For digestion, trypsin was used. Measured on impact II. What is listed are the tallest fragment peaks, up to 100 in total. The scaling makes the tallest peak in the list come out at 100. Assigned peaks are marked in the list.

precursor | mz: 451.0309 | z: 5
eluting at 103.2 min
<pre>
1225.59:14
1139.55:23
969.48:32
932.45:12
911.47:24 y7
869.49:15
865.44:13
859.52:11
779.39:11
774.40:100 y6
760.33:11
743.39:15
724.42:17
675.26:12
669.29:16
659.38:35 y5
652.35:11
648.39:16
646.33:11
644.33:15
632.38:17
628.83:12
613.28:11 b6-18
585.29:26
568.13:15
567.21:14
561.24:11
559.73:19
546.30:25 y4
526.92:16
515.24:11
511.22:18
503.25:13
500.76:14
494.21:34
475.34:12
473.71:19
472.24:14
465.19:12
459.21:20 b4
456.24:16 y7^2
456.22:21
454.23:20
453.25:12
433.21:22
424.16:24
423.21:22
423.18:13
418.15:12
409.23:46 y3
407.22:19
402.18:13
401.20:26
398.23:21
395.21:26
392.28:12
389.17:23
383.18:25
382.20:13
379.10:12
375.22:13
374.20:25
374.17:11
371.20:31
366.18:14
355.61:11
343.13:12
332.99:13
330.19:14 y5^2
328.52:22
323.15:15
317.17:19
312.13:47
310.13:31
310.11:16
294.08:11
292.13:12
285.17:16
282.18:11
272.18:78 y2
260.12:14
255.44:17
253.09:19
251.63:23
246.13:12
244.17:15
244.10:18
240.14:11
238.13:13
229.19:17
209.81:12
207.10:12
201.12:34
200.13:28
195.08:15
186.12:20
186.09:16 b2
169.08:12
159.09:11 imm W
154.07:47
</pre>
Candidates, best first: {"QGWSATPIANGSLGHDIHHPR": 0.80}
Precursor neutral mass: 2250.118 Da